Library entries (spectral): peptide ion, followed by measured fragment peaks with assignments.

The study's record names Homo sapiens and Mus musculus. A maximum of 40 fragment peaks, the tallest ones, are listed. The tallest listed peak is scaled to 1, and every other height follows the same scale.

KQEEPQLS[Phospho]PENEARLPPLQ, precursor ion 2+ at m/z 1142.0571
226.119 0.04 PQ internal
240.134 0.06 b2-17
257.161 0.06 b2
357.214 0.04 y3
368.193 0.05 b3-18
386.204 0.08 b3
387.152 0.08 QEE internal
454.266 0.51 y4
486.220 0.05
497.235 0.08 b4-18
498.222 0.05 b4-17
504.231 0.06
515.246 0.22 b4
585.288 0.06
603.299 0.07
702.369 0.05
740.358 0.06 b6
794.490 0.11 y7
835.422 0.05
835.947 0.07 y15-98(2+)
853.442 0.09 b7
922.464 0.18 b8-98
1020.031 0.06 b18-98(2+)
1037.574 0.07 y9
1084.063 0.07
1084.559 0.18
1093.068 1.00 parent-98(2+)
1102.072 0.06
1133.547 0.06 parent-17(2+)
1263.670 0.36 y11
1332.692 0.09 y12-98
1411.636 0.09
1445.777 0.08 y13-98
1482.671 0.10
1581.741 0.08
1670.891 0.25 y15-98
1680.819 0.04
1731.869 0.07 b15-98
1768.864 0.11 y15
1829.847 0.05 b15
Match confidence: almost certain, 99%